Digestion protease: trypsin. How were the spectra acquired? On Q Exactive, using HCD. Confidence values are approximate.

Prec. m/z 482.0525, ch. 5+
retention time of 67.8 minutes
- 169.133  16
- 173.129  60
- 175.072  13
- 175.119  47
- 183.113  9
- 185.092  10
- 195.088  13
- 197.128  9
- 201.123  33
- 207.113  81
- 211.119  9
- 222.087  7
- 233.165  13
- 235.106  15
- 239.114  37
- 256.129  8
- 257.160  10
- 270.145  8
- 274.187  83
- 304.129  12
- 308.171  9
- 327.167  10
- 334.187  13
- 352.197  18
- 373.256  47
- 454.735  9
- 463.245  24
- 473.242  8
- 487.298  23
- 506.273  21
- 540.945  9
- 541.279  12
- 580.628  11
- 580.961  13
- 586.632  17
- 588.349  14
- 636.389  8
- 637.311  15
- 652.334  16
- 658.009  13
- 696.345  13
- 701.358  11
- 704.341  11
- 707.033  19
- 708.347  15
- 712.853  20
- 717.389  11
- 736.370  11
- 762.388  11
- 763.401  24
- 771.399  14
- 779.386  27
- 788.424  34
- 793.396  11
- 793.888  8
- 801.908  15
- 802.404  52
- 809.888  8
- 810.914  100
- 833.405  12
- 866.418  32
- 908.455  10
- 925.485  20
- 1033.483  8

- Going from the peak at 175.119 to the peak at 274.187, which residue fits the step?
  The difference is 99.068, which corresponds to valine (V), residue mass 99.068.

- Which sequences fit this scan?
  LSSFLTHPVFNTHHAETNVVR 0.99

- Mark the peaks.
  * 169.133 = int(PV-CO)
* 173.129 = a2
* 175.072 = int(SS)
* 175.119 = y1
* 183.113 = b2-H2O
* 197.128 = int(PV)
* 201.123 = b2
* 207.113 = int(SF-CO)
* 211.119 = int(TH-CO)
* 235.106 = int(SF)
* 239.114 = int(TH)
* 257.160 = y2-NH3
* 270.145 = b3-H2O
* 274.187 = y2
* 334.187 = int(HPV)
* 352.197 = int(LTH)
* 373.256 = y3
* 454.735 = y8-NH3++
* 463.245 = y8++
* 487.298 = y4
* 540.945 = y14+++
* 541.279 = y14+++ M+1
* 586.632 = y15+++
* 588.349 = y5
* 658.009 = y17+++
* 696.345 = int(PVFNTH)
* 704.341 = y12-NH3++
* 707.033 = y18+++
* 712.853 = y12++
* 717.389 = y6
* 762.388 = y13++
* 771.399 = y7-NH3
* 788.424 = y7
* 801.908 = y14-H2O++
* 802.404 = y14-NH3++
* 810.914 = y14++
* 908.455 = y8-NH3
* 925.485 = y8